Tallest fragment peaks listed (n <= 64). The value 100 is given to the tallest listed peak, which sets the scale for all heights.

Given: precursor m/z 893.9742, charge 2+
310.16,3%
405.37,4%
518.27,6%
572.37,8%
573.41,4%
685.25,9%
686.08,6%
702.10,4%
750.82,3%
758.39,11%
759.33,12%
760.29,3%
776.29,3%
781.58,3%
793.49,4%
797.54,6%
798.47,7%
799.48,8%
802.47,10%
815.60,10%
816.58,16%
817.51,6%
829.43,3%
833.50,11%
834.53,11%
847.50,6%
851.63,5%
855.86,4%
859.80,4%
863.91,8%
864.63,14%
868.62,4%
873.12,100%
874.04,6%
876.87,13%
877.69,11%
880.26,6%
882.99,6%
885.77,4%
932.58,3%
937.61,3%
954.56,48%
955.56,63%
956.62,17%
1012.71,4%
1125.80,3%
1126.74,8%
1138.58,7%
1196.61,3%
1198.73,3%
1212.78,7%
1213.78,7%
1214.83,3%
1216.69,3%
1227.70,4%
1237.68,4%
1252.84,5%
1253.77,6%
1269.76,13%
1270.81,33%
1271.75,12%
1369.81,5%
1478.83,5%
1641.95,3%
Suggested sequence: AISFVGSK[Carbamyl]PVGEYVYK, probability 0.90
Formula: C84H127N19O24; Calculated mass: 1785.9301 Da; Precursor error: +2.1 ppm; Backbone bonds with an ion: 8 of 15; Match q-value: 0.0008; Taxon: Bacillus subtilis; Measured neutral mass: 1785.934 Da; Stretches of unproven order: A1-F4, P9-V10, G11-E12, Y13-V14, Y15-K16
Identified fragments:
  954.56 y8+
  816.58 b8-NH3+
  1269.76 y11+
  758.39 y6+
  833.50 b8+
  815.60 b8-H2O+
  685.25 y12++
  572.37 y4+
  1212.78 y10+
  817.51 b8-NH3+ 13C
  518.27 b5+
  1012.71 b10-NH3+
  1125.80 y9+
  310.16 y2+
  937.61 y8-NH3+
  1198.73 b12-NH3+

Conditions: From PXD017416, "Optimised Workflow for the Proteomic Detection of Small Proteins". The material is from Bacillus subtilis subsp. subtilis str. 168. The sample: strain: 168 trp+; material: cells; extract: Lys-C digest; method: LTQ Orbitrap Elite, CID. Peptide fragmentation: CID. Low-resolution MS/MS; allow 0.5 m/z on fragment masses.